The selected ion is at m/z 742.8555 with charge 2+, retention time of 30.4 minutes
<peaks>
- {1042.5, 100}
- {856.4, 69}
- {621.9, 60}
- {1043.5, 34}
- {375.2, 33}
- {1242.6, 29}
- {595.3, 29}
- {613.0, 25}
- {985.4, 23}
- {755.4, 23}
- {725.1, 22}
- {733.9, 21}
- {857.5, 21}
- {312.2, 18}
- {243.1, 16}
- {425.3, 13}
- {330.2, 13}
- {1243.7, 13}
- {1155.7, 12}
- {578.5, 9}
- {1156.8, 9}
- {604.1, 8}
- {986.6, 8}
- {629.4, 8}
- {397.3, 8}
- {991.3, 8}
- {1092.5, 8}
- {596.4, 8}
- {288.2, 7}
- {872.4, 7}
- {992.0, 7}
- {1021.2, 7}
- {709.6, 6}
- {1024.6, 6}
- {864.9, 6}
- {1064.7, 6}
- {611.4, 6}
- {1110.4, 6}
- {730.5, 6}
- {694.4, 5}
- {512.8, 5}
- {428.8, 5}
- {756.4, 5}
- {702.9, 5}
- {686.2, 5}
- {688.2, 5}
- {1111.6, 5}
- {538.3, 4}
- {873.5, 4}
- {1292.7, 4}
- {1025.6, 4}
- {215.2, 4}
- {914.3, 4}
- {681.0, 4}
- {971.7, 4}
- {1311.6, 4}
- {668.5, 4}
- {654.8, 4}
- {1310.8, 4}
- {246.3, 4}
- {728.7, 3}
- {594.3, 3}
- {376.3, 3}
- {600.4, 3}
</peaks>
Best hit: LESIGETC[Carbamidomethyl]GYSIR
Reliability: 99%
Modified residues: carbamidomethylation on C8 | Calculated monoisotopic mass: 1483.6977 Da | Precursor mass error: -0.8 ppm | Bonds covered: 10 of 12 | Order taken from the database: L1-E2, I12-R13
Peak assignments: y2 +IR 288.2; y3 +S 375.2; y4 +Y 538.3; y5 +G 595.3; y6 +C[Carbamidomethyl] 755.4; y7 +T 856.4; y7^2 428.8; y8 +E 985.4; y9 +G 1042.5; y10 +I 1155.7; y10^2 578.5; y11 +S 1242.6; y11^2 621.9; b2 +LE 243.1; b3 +S 330.2; b6 +IGE 629.4; b7 +T 730.5; b10 +C[Carbamidomethyl]GY 1110.4; y9-H2O 1024.6; y11-H2O^2 613.0; b3-H2O 312.2; b4-H2O 425.3; b6-H2O 611.4; b8-H2O 872.4; b10-H2O 1092.5; b12-H2O 1292.7; a2 215.2; precursor-H2O^2 733.9; y3 iso1 376.3; y5 iso1 596.4; y6 iso1 756.4; y7 iso1 857.5; b8-H2O iso1 873.5; y8 iso1 986.6; y9-H2O iso1 1025.6; y9 iso1 1043.5; b10 iso1 1111.6; y10 iso1 1156.8; y11 iso1 1243.7

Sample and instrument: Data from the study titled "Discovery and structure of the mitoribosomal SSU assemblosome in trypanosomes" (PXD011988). The material is from Trypanosoma brucei brucei TREU927. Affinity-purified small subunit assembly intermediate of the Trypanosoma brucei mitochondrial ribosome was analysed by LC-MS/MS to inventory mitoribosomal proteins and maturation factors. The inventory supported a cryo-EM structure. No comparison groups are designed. Experimental condition: strain: TREU927; material: affinity-purified mitoribosomal small subunit assembly intermediate. Cleaved with trypsin. Spectra were acquired on LTQ Orbitrap Elite. Low-resolution MS/MS; allow 0.5 m/z on fragment masses.